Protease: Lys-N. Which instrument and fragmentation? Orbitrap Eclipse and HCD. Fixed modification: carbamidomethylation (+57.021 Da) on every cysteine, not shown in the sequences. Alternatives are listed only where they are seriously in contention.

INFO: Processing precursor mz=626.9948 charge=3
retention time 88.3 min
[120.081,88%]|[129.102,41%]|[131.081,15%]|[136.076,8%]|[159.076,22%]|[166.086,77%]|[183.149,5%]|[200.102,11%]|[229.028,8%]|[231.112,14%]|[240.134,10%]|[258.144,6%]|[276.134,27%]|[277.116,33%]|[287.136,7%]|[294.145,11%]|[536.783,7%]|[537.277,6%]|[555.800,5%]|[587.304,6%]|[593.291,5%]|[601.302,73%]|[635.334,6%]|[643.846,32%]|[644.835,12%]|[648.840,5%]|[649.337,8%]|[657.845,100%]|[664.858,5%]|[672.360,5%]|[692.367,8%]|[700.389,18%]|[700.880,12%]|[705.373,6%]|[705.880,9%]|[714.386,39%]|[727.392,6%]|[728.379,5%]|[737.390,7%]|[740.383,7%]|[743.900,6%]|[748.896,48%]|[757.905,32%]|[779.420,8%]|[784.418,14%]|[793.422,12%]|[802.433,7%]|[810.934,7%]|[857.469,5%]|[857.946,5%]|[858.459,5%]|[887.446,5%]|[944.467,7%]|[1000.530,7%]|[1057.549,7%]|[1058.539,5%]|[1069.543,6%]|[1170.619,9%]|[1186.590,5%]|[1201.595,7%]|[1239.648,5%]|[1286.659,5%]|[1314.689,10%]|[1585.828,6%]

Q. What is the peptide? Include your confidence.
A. KEAVSQRLCELLSAQF
Confidence in the match: 99%

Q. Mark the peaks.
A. F immonium at 120.081 | internal SA-CO at 131.081 | internal SA at 159.076 | y1 at 166.086 | internal AQ at 200.102 | b2-H2O at 240.134 | b2 at 258.144 | y2-H2O at 276.134 | y2-NH3 at 277.116 | internal SAQ at 287.136 | y2 at 294.145 | b9(2+) at 536.783 | b10(2+) at 601.302 | b11-H2O(2+) at 648.840 | b11-NH3(2+) at 649.337 | b11(2+) at 657.845 | b12-H2O(2+) at 705.373 | b12-NH3(2+) at 705.880 | b12(2+) at 714.386 | b13-H2O(2+) at 748.896 | b13(2+) at 757.905 | b14-H2O(2+) at 784.418 | b14(2+) at 793.422 | b10 at 1201.595 | b11 at 1314.689 | b14 at 1585.828

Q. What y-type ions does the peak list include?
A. y1 and y2.

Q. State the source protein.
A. AP-2 complex subunit alpha-2 (AP2A2, O94973), residues 924 to 939.

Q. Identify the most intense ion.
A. The peak at m/z 657.845 is assigned to b11(2+), which represents the first 11 residues (KEAVSQRLCEL), charge 2+.